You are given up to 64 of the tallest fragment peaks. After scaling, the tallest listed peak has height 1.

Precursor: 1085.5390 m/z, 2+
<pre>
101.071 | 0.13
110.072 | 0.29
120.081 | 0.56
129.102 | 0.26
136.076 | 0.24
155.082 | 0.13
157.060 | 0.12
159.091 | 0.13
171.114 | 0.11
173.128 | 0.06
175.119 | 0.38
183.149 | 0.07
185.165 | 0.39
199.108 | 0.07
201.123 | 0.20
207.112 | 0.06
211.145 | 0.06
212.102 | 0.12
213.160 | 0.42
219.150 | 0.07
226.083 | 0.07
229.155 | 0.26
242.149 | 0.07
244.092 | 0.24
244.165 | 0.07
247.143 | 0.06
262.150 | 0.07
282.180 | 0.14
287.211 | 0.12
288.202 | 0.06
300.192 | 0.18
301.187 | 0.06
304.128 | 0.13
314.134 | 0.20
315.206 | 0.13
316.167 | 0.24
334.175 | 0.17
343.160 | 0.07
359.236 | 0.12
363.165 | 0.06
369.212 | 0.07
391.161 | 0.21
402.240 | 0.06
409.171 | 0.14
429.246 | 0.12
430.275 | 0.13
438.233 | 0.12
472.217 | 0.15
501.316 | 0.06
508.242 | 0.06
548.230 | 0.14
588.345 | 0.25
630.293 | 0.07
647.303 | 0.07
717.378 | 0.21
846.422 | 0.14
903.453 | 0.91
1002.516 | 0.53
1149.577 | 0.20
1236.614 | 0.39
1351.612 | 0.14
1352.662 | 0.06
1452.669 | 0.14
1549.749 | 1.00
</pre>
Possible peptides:
* VLSSSFPTDSFVGEESAAALR [firm, 99%]
Modified residues: none
Chemical formula: C95H148N24O34
Precursor mass error: +2.1 ppm
Intensity explained: 66%
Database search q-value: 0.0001
From protein: 3'(2'),5'-bisphosphate nucleotidase (NCU05342, Q1K8M2)
Organism: Neurospora crassa
Observed mass: 2169.063 Da
Residues the ladder does not order: V1-L2, S4-F6, T8-D9
Fragment annotation:
175.119 y1
288.202 y2
359.236 y3
430.275 y4
501.316 y5
588.345 y6
717.378 y7
846.422 y8
903.453 y9
1002.516 y10
1149.577 y11
1236.614 y12
1452.669 y14
1549.749 y15
213.160 b2
300.192 b3
282.180 b3-H2O
369.212 b4-H2O
185.165 a2
171.114 PT-CO internal
173.128 LS-CO internal
199.108 PT internal
201.123 LS internal
219.150 FV-CO internal
247.143 FV internal
314.134 PTD internal
316.167 SFV-H2O internal
334.175 SFV internal
409.171 SSSF internal
548.230 PTDSF internal
647.303 PTDSFV internal
120.081 imm F

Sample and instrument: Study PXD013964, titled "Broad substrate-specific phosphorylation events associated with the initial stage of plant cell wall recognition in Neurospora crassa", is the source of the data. organism=Neurospora crassa. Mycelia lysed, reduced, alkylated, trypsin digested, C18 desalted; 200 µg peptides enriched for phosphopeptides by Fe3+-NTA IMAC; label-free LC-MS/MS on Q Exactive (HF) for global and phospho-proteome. Sample details: strain: FGSC 2489; genotype: wild type; medium: Vogel's salts, pre-grown on 2% sucrose; treatment: glucomannodextrins; dose: 2 mM; time: 2 minute. Protein digestion was performed with trypsin.